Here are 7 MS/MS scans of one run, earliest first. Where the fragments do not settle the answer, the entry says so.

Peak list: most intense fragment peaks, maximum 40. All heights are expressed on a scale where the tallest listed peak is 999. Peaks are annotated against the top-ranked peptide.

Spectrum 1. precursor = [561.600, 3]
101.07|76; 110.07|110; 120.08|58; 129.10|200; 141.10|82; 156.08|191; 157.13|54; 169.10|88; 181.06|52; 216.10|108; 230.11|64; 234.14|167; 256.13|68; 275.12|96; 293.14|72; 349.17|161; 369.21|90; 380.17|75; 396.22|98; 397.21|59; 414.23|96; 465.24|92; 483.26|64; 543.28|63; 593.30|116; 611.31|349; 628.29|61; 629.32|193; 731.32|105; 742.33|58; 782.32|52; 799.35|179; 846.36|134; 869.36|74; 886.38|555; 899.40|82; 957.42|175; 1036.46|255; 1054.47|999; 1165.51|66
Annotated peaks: nothing assigned
Peptide: not identified

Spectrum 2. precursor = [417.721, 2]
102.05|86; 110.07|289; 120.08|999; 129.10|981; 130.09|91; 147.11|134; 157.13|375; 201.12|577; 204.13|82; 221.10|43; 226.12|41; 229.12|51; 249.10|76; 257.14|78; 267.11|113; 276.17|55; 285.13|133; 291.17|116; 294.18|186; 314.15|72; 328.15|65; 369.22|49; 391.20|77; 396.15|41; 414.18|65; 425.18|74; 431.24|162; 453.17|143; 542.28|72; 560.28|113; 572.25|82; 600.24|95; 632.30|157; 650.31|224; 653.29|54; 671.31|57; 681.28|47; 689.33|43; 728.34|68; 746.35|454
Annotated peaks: nothing assigned
Peptide: no reliable match

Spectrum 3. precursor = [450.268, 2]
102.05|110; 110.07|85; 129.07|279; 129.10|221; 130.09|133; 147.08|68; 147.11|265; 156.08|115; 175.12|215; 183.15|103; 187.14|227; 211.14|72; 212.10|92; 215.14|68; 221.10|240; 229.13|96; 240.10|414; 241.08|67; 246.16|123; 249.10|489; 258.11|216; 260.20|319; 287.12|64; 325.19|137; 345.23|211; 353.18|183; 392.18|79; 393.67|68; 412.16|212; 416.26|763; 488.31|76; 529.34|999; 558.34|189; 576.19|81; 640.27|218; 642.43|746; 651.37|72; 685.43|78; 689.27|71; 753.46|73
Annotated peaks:
175.12	y1
246.16	y2
345.23	y3
416.26	y4
529.34	y5
642.43	y6
258.11	b2
229.13	y2-NH3
753.46	y7-NH3
240.10	b2-H2O
241.08	b2-NH3
353.18	b3-H2O
102.05	a1
Peptide: EQILAVAR - probable
Modifications: none | Chemical formula: C39H70N12O12 | Intensity explained: 51%

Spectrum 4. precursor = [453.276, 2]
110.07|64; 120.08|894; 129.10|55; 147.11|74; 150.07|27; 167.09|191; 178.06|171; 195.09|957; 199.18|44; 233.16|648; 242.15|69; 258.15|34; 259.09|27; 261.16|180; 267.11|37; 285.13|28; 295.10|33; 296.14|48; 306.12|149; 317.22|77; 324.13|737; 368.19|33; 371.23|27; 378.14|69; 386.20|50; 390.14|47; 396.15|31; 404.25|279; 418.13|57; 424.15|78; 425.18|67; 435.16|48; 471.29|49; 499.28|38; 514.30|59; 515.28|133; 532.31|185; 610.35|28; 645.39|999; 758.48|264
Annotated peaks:
147.11	y1
317.22	y3
404.25	y4
532.31	y5
645.39	y6
758.48	y7
261.16	b2
129.10	y1-H2O
514.30	y5-H2O
515.28	y5-NH3
258.15	y5-NH3++
371.23	y7-NH3++
233.16	a2
242.15	int(LQ)
120.08	imm F
Peptide: FLLQSGLK - secure
Modifications: none | Chemical formula: C43H72N10O11 | Intensity explained: 56%

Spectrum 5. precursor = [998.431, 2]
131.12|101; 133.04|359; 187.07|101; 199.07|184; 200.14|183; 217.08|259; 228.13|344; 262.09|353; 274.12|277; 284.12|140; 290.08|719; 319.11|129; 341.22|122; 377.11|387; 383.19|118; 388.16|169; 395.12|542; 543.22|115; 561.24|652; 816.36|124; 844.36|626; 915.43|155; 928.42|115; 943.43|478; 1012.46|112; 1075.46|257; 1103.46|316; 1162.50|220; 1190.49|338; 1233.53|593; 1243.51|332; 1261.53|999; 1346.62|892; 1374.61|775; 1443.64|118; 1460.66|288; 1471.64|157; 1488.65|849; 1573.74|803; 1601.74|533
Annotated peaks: nothing assigned
Peptide: no confident match

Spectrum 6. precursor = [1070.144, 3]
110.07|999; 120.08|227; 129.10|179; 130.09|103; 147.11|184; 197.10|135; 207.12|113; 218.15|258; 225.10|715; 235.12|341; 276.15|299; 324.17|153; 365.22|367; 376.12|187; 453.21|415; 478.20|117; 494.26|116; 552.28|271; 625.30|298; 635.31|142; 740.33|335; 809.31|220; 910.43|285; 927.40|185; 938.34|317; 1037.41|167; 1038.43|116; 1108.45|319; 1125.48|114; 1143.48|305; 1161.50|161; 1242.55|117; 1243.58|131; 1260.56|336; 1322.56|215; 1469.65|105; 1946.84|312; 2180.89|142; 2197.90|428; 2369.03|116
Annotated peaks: nothing assigned
Peptide: no confident match

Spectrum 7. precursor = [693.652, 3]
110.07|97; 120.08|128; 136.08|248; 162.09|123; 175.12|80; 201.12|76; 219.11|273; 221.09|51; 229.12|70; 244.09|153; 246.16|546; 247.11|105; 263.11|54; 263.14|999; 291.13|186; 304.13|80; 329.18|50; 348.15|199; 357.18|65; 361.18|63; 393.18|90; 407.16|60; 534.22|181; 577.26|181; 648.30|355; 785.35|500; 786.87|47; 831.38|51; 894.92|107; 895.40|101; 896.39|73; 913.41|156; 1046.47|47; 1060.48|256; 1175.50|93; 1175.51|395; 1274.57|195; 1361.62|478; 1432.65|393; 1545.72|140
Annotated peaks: nothing assigned
Peptide: none found

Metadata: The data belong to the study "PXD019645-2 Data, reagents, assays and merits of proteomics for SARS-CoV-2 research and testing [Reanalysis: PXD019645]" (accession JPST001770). For digestion, trypsin was used. Instrument | Orbitrap Fusion Lumos.